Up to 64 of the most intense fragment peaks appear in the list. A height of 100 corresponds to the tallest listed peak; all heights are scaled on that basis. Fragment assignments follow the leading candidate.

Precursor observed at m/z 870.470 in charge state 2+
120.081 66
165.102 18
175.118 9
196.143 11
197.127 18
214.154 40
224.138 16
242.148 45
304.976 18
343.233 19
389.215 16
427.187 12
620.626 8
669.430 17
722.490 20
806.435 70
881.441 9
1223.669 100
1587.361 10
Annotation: imm. F at 120.081, int(PV) at 197.127, a_2 at 214.154, b_2-18 at 224.138, b_2 at 242.148, y_3 at 343.233, b_3 at 389.215, y_6 at 669.430, y_14^2 at 806.435, y_11 at 1223.669
Sequence: QIFQPSNQQPTKPVK
Estimated probability: 0.90
Other candidates: -
Modifications: none | Monoisotopic mass: 1738.9366 Da | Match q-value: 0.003

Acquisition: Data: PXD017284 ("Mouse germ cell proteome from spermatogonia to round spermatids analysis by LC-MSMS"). The sample is from Mus musculus. The sample: material: male germ cells; fraction: fraction 5. Digested with trypsin. Instrument and fragmentation method: Q Exactive HF, HCD.